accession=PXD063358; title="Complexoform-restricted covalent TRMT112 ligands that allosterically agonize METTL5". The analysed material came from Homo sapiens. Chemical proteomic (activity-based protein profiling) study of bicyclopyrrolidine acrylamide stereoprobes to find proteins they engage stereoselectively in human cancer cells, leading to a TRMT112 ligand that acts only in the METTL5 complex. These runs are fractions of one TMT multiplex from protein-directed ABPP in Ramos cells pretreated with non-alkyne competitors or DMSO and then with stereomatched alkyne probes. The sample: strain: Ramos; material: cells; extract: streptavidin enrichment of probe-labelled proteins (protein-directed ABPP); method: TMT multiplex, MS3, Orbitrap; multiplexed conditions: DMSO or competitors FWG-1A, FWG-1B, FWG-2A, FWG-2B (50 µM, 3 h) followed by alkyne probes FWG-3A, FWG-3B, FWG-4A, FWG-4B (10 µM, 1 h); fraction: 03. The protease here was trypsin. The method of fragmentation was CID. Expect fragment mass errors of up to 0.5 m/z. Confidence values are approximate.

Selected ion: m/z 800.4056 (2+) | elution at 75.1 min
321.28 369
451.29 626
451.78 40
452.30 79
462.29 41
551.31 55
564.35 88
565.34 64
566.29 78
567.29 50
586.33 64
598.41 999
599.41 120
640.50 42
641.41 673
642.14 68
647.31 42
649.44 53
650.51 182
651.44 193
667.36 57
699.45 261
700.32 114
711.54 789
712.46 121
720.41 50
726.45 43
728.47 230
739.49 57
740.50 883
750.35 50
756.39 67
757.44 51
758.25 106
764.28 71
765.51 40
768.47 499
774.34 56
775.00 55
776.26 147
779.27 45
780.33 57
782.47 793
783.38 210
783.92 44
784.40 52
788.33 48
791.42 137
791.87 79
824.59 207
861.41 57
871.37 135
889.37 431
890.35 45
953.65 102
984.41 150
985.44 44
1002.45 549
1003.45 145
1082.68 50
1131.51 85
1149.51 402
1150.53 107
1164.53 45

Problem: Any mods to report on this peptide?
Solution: Yes, it bears a TMTpro tag on K11.

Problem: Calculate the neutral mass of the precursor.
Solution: Subtract 1.00728 from the m/z and multiply the result by 2: 1598.797 Da.

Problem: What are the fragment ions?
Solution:
451.29,y(1)
598.41,y(2)
711.54,y(3)
824.59,y(4)
953.65,y(5)
1082.68,y(6)
728.47,y(9)(2+)
647.31,b(6)
776.26,b(7)
889.37,b(8)
1002.45,b(9)
1149.51,b(10)
758.25,b(7)-18
871.37,b(8)-18
984.41,b(9)-18
1131.51,b(10)-18
861.41,a(8)
791.42,p-18(2+)
599.41,y(2) M+1
712.46,y(3) M+1
890.35,b(8) M+1
985.44,b(9)-18 M+1
1003.45,b(9) M+1
1150.53,b(10) M+1

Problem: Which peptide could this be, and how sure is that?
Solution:
* SGEEDEEILFK(tmtpro)	almost certain

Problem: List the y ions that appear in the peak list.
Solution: y1, y2, y3, y4, y5, y6 and y9.